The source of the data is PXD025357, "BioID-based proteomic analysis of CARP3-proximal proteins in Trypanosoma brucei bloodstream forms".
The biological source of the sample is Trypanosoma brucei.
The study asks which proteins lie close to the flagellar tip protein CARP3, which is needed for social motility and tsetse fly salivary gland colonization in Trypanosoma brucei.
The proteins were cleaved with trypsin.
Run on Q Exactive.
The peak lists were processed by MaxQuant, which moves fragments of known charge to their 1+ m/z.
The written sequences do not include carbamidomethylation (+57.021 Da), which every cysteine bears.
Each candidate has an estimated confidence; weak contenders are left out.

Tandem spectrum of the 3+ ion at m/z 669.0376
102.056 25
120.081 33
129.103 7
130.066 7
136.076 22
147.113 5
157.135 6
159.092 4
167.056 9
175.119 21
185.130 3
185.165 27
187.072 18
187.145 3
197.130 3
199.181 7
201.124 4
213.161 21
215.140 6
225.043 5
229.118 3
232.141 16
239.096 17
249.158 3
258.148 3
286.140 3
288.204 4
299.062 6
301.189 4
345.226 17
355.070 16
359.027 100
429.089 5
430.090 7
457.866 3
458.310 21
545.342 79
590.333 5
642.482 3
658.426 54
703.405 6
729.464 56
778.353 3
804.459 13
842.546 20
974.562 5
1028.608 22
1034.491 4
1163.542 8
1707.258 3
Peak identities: {"175.119": "y1 +R", "232.141": "y2 +G", "345.226": "y3 +L", "458.310": "y4 +L", "545.342": "y5 +S", "658.426": "y6 +L", "729.464": "y7 +A", "842.546": "y8 +L", "1028.608": "y10 +GE", "213.161": "b2 +LV", "185.165": "a2", "157.135": "internal LA-CO", "185.130": "internal LA", "187.072": "internal GE", "201.124": "internal LS", "229.118": "internal EV", "286.140": "internal EVG", "102.056": "immonium E", "120.081": "immonium F"}
Peptide matches:
#1 LVFSTNSEVGELALSLLGR (confident)
Theoretical neutral mass: 2004.0892 Da
Intensity explained: 60%
Bonds covered: 10 of 18
Species: Trypanosoma brucei
Stretches of unproven order: L1-V2, F3-V9, G10-E11